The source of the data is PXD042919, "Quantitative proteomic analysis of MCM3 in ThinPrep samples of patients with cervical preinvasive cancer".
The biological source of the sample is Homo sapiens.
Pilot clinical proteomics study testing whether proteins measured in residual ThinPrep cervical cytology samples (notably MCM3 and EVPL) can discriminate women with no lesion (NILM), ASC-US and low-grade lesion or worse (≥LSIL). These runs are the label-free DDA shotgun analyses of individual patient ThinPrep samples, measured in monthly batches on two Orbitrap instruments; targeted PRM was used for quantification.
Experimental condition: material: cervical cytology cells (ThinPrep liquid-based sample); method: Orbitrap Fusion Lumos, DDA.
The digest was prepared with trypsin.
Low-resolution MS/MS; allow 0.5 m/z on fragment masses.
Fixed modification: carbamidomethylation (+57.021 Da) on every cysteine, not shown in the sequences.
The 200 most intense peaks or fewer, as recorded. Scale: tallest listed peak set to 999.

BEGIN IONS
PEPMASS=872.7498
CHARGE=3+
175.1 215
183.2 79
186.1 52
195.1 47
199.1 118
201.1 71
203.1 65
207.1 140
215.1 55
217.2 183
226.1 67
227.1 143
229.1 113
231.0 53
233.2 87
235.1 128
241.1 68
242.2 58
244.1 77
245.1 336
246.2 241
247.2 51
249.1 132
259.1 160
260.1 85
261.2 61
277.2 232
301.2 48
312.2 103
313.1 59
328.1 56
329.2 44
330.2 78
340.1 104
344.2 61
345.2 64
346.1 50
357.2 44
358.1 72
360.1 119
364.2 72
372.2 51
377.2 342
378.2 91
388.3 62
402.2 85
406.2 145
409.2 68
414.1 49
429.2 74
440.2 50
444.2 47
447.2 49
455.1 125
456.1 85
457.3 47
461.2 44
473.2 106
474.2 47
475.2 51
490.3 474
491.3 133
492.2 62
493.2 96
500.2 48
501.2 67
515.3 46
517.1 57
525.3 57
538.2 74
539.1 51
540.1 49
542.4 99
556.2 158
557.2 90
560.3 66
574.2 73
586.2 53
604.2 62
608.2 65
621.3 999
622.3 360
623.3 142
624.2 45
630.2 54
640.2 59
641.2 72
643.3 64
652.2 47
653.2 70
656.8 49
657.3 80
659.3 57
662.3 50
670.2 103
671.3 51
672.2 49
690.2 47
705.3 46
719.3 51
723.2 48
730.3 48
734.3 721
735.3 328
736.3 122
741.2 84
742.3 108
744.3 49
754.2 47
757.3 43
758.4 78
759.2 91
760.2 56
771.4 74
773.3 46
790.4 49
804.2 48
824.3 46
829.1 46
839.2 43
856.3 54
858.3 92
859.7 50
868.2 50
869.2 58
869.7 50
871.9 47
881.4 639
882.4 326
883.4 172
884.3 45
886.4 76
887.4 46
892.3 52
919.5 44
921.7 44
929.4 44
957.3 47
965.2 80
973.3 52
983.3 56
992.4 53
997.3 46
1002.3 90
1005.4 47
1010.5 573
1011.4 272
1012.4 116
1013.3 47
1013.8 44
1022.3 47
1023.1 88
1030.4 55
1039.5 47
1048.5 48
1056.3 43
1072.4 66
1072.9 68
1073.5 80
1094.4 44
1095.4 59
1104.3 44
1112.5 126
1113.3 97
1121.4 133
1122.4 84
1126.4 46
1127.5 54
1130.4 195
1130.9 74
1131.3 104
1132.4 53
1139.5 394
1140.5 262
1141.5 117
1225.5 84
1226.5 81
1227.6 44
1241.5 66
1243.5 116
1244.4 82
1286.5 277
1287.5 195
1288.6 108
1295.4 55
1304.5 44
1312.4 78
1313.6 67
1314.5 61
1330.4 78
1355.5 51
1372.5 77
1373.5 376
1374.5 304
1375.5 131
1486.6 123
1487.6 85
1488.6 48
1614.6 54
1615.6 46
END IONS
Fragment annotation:
| m/z | ion |
|---|---|
| 175.1 | y1 +R |
| 377.2 | y3 +MA |
| 490.3 | y4 +L |
| 621.3 | y5 +M |
| 734.3 | y6 +I |
| 881.4 | y7 +F |
| 1010.5 | y8 +E |
| 1139.5 | y9 +E |
| 1286.5 | y10 +F |
| 1373.5 | y11 +S |
| 1486.6 | y12 +L |
| 929.4 | y15++ +DKQ |
| 965.2 | y16++ +A |
| 245.1 | b2 +ED |
| 358.1 | b3 +L |
| 473.2 | b4 +D |
| 574.2 | b5 +T |
| 759.2 | b7 +NA |
| 1002.3 | b9 +DK |
| 1243.5 | b11 +QL |
| 229.1 | y2-NH3 |
| 360.1 | y3-NH3 |
| 992.4 | y8-H2O |
| 227.1 | b2-H2O |
| 340.1 | b3-H2O |
| 455.1 | b4-H2O |
| 556.2 | b5-H2O |
| 670.2 | b6-H2O |
| 741.2 | b7-H2O |
| 742.3 | b7-NH3 |
| 1112.5 | b10-H2O |
| 1225.5 | b11-H2O |
| 1130.4 | b10 or y19++ |
| 378.2 | y3 isotope |
| 491.3 | y4 isotope |
| 671.3 | b6-H2O isotope |
| 735.3 | y6 isotope |
| 760.2 | b7 isotope |
| 882.4 | y7 isotope |
| 1011.4 | y8 isotope |
| 1113.3 | b10-H2O isotope |
| 1140.5 | y9 isotope |
| 1226.5 | b11-H2O isotope |
| 1244.4 | b11 isotope |
| 1287.5 | y10 isotope |
| 1374.5 | y11 isotope |
| 1487.6 | y12 isotope |
Putative peptide: EDLDTNADKQLSFEEFIMLMAR
Probability: 0.99
Calculated mass: 2615.2247 Da
Share of listed intensity explained: 48%
Bond coverage: 18 of 21
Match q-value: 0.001
Organism: Homo sapiens
Peptide ends: one end was not made by the enzyme